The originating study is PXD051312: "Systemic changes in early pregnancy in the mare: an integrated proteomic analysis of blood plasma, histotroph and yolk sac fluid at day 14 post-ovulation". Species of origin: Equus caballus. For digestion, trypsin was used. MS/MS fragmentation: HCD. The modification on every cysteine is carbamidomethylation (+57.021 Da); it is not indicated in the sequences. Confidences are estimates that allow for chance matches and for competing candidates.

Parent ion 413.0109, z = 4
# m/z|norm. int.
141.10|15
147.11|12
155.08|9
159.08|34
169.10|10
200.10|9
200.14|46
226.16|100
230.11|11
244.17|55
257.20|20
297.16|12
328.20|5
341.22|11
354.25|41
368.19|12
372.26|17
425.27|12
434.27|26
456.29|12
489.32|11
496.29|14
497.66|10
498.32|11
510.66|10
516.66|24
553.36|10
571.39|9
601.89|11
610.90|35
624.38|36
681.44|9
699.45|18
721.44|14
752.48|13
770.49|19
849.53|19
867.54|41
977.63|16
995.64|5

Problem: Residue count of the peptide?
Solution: 17 residues long.

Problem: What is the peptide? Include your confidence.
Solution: TGAAKPKKPAGAAKKPK, high

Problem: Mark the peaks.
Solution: 141.10 int(PA-CO) | 147.11 y1 | 159.08 b2 | 169.10 int(PA) | 200.10 int(GAA) | 200.14 int(AK) | 226.16 y2-H2O | 230.11 b3 | 244.17 y2 | 257.20 int(KK) | 297.16 int(PAGA) | 328.20 int(GAAK) | 354.25 y3-H2O | 368.19 int(PAGAA) | 372.26 y3 | 434.27 y9(2+) | 496.29 int(PAGAAK) | 497.66 y15(3+) | 498.32 y10(2+) | 516.66 y16(3+) | 571.39 y5 | 610.90 y12(2+) | 699.45 y7 | 770.49 y8 | 867.54 y9 | 995.64 y10

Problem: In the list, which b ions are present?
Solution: b2 and b3.

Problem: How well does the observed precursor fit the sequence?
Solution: The theoretical value, m/z 413.0110, yields a relative error of -0.2 ppm.

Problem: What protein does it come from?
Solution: H1.2 linker histone, cluster member (H1-2, A0A9L0RHQ8), residues 123 to 139.